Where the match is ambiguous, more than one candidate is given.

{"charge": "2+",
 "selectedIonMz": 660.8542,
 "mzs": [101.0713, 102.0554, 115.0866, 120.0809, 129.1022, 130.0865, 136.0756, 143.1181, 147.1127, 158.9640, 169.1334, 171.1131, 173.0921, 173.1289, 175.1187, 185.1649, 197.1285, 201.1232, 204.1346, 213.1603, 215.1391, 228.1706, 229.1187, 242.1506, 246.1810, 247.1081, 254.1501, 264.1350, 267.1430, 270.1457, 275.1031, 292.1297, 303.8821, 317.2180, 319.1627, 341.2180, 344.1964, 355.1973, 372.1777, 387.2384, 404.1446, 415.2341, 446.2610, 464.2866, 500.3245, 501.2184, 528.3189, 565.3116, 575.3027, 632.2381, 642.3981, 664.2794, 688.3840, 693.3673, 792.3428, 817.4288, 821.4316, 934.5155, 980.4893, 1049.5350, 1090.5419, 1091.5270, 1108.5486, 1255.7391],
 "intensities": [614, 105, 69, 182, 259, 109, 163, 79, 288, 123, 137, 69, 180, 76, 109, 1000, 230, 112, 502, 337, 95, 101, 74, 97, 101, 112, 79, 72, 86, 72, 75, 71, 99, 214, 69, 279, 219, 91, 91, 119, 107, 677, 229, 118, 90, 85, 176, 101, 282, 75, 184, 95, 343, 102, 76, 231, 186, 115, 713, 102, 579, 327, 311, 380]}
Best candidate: VIQYEIEEIGK
Estimated probability: 99%
Modifications: none
Monoisotopic mass: 1319.6973 Da
Cleavages seen: 9 of 10
Protein: Glucose/Sorbosone dehydrogenase domain-containing protein (NCAV_0605, A0A2K5AQ60)
Location: 28-38
Species: Candidatus Nitrosocaldus
Peptide ends: one end was not made by the enzyme
Interpreted peaks:
101.0713,imm Q
102.0554,imm E
129.1022,y1-H2O
130.0865,y1-NH3
136.0756,imm Y
143.1181,int. IG-CO
147.1127,y1
171.1131,int. IG
185.1649,a2
204.1346,y2
213.1603,b2
242.1506,int. IQ
264.1350,int. QY-CO
292.1297,int. QY
317.2180,y3
341.2180,b3
372.1777,int. EIE
446.2610,y4
501.2184,int. EIEE
575.3027,y5
688.3840,y6
817.4288,y7
980.4893,y8
1090.5419,y9-H2O
1091.5270,y9-NH3
1108.5486,y9

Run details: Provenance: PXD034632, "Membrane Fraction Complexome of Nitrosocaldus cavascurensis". Sample: Candidatus Nitrosocaldus cavascurensis. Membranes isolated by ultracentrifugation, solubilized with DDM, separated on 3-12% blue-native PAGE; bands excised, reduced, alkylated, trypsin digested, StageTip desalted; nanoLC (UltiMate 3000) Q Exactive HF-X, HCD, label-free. Conditions of this sample: material: cell membrane fraction; medium: freshwater medium with 1 mM ammonium chloride and 1 mM pyruvate; setting: bioreactor batch culture at 68 °C, pH 7.0; extract: n-dodecyl-beta-D-maltoside solubilized membrane proteins, blue-native PAGE gel bands. The protease here was trypsin. Peaks come from MaxQuant's processed lists, in which most multiply charged fragments are given as 1+.